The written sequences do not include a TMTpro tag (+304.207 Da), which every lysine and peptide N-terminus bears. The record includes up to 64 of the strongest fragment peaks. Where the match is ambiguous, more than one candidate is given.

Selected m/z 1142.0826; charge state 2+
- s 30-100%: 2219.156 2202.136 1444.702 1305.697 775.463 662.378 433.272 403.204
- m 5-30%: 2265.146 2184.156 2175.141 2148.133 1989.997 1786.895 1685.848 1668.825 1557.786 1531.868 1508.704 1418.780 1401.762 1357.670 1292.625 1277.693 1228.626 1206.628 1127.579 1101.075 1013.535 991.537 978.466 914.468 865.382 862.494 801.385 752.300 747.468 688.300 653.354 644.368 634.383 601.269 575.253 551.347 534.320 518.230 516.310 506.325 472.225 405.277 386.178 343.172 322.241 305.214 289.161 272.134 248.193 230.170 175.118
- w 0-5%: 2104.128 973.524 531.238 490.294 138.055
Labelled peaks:
b1 433.272
y3 403.204
b3 662.378
b4 775.463
y13-CH4SO 1444.702
b9 1305.697
b2 534.320
y11-CH4SO 1228.626
y7-CH4SO 801.385
b8 1206.628
y6-CH4SO 688.300
y1 175.118
y16-CH4SO 1786.895
b10 1418.780
b6 991.537
y4 518.230
y8-CH4SO 914.468
a1 405.277
tag ion 305.214
b5 862.494
y14-CH4SO 1557.786
a4 747.468
a3 634.383
y9-CH4SO 1013.535
y15-CH4SO 1685.848
y3-NH3 386.178
y10-CH4SO 1127.579
y13 1508.704
b3-H2O 644.368
y12-CH4SO 1357.670
b11 1531.868
y5-CH4SO 601.269
y8 978.466
y7 865.382
a2 506.325
b10-NH3 1401.762
y2-NH3 272.134
y2 289.161
b2-H2O 516.310
y11 1292.625
a9 1277.693
y6 752.300
b6-H2O 973.524
Sequence: QTQISETNVILSM[Oxidation]DNNR (secure)
Chemical formula: C87[13C]7H160N26[15N]2O35S; Theoretical neutral mass: 2282.1497 Da; Mass error: +0.4 ppm; Explained intensity: 73%; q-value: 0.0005; Measured neutral mass: 2282.151 Da; Termini: one end was not made by the enzyme; Residues the ladder does not order: T7-N8, S12-M13

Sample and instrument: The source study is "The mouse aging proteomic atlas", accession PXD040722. The sample analysed here came from Mus musculus. Conditions of this sample: strain: C57BL/6J; genotype: wild type; mixed in run: ages 6, 15, 24 and 30 months. Digestion enzyme: trypsin. The instrument was Orbitrap Fusion Lumos.